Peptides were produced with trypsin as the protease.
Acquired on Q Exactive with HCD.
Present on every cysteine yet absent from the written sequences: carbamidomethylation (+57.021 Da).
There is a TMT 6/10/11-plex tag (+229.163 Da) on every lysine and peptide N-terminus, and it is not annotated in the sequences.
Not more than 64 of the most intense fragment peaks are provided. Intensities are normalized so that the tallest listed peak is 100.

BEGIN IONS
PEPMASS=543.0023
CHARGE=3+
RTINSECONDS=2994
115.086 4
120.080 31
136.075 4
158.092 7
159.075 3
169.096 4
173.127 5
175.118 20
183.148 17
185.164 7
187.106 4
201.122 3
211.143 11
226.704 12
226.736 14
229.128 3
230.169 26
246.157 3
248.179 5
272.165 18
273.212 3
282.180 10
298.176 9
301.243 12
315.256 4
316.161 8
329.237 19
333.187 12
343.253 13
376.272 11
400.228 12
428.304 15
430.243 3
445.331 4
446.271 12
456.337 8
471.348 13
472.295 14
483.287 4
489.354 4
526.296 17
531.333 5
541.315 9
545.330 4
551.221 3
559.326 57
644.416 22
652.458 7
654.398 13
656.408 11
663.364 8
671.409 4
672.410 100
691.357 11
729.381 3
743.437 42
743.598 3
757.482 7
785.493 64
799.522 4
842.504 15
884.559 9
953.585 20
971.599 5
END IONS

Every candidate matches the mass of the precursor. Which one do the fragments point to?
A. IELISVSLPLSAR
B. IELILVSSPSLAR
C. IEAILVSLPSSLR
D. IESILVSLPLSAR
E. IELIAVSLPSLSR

Choice D, IESILVSLPLSAR. Ion types: b and y; matched: 13 for A, 6 for B, 7 for C, 15 for D and 5 for E.

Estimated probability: 0.99
Labelled peaks: y_1-NH3 = 158.09 | int SA = 159.08 | int VS-H2O = 169.10 | int SI-CO = 173.13 | y_1 = 175.12 | int LP-CO = 183.15 | int VS = 187.11 | int SI = 201.12 | int LP = 211.14 | y_2-NH3 = 229.13 | whole tag = 230.17 | y_2 = 246.16 | y_5^2 = 272.17 | int SLP = 298.18 | a_1 = 315.26 | y_3-NH3 = 316.16 | y_3 = 333.19 | b_1 = 343.25 | y_4 = 446.27 | b_2 = 472.30 | y_5-NH3 = 526.30 | a_3 = 531.33 | b_3-H2O = 541.32 | b_3 = 559.33 | a_4 = 644.42 | b_4-H2O = 654.40 | y_6 = 656.41 | b_4 = 672.41 | y_7 = 743.44 | b_5 = 785.49 | y_8 = 842.50 | b_6 = 884.56 | b_7-H2O = 953.59 | b_7 = 971.60